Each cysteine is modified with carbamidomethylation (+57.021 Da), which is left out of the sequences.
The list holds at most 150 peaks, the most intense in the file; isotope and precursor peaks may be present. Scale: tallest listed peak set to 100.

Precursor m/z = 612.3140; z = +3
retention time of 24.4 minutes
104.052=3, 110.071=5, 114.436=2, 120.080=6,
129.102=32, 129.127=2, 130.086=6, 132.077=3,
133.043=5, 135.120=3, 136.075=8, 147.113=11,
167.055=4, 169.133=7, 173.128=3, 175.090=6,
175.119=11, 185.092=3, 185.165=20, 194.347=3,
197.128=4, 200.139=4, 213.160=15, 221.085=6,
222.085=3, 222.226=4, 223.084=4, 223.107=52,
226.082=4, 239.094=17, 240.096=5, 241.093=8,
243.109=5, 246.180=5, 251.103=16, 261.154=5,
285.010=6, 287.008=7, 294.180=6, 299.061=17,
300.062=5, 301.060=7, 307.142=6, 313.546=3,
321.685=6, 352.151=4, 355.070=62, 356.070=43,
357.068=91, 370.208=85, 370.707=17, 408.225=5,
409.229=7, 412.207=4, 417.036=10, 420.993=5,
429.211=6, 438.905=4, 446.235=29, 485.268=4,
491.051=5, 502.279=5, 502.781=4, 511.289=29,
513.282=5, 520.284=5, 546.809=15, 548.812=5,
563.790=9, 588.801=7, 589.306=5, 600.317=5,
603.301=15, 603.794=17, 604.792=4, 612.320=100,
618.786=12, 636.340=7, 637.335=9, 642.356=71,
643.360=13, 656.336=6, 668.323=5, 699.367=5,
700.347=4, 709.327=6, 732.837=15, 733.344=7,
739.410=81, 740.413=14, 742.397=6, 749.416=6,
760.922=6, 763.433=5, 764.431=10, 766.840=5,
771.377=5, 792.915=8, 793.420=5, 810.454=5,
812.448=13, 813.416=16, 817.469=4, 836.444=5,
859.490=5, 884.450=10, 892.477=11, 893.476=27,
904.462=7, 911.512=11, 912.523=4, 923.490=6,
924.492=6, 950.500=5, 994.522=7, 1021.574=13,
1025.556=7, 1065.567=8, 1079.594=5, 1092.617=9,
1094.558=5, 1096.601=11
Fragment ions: 104.052 is imm M, 110.071 is imm H, 129.102 is y1-H2O, 130.086 is y1-NH3, 136.075 is imm Y, 147.113 is y1, 173.128 is y3++, 223.107 is a2, 246.180 is y2, 251.103 is b2, 352.151 is b3, 412.207 is b8-H2O++, 612.320 is p+++, 637.335 is y13++, 742.397 is y15++, 749.416 is y7, 760.922 is y16-CH4SO++, 792.915 is y16++, 793.420 is y16++ isotope, 836.444 is y8, 859.490 is y9-CH4SO, 923.490 is y9, 924.492 is y9 isotope, 994.522 is y10, 1065.567 is y11
Assignment: SYTPLHAAASSGM[Oxidation]ISVVK
Posterior probability: 0.90
Modified residues: oxidation on M13
Formula: C80H131N21O26S
Mass error: -5.1 ppm
Intensity explained: 22%
From protein: Serine/threonine-protein phosphatase 6 regulatory ankyrin repeat subunit A (ANKRD28, O15084)
Location: 206-223
Taxon: Homo sapiens
Measured neutral mass: 1833.920 Da
Order not shown by the fragments: S1-Y2, P4-L5, H6-A7, G12-S15

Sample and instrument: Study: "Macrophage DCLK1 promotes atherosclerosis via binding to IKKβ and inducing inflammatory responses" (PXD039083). The sample under study is from Homo sapiens. Sample conditions: strain: HEK293T; material: cell lysate immunoprecipitate; genotype: Flag-DCLK1 overexpression; extract: co-immunoprecipitation. Peptides were produced with trypsin as the protease. The peptide ions were fragmented by HCD; the mass spectrometer was Q Exactive Plus.